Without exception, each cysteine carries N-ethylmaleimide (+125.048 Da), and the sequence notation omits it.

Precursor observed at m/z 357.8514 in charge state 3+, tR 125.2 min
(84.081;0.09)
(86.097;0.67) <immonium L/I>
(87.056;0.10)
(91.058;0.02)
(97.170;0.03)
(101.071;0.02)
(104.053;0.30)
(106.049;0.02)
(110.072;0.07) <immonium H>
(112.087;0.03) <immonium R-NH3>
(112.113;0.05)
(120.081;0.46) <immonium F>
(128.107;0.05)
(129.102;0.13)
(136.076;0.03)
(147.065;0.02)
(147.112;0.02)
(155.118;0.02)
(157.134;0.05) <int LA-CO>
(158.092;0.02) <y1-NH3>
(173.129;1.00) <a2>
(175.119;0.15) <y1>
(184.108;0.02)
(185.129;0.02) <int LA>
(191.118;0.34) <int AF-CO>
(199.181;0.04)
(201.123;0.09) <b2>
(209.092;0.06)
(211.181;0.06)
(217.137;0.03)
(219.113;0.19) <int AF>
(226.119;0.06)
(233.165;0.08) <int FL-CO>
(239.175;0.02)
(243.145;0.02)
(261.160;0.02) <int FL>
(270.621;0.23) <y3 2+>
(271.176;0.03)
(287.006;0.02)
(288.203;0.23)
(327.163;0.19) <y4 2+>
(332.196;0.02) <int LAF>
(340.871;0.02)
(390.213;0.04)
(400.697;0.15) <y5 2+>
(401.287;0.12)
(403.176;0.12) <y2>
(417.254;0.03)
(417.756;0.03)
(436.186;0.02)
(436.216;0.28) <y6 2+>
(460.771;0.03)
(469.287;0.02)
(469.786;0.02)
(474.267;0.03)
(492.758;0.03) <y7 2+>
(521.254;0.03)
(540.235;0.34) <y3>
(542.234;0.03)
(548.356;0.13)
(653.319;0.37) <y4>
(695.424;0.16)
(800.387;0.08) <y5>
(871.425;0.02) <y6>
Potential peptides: {"SLAFLHCR": 0.99}
Modifications: only the fixed ones
Chemical formula: C48H74N14O12S
Precursor mass error: -0.7 ppm
Matched intensity: 70%
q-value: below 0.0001
Protein match: Transcription elongation factor SPT5 (Spt5, Q9V460)
Protein's organism: Drosophila melanogaster
Measured neutral mass: 1070.532 Da

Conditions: Derived from Drosophila melanogaster. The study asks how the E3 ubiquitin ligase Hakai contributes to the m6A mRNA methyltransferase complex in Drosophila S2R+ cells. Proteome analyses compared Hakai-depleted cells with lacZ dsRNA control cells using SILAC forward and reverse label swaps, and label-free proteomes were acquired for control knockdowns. Recorded for this sample: strain: S2R+; material: cells; genotype: control knockdown (lacZ dsRNA). The digestion used trypsin. The fragmentation method was HCD, and the measurements were made on Q Exactive Plus.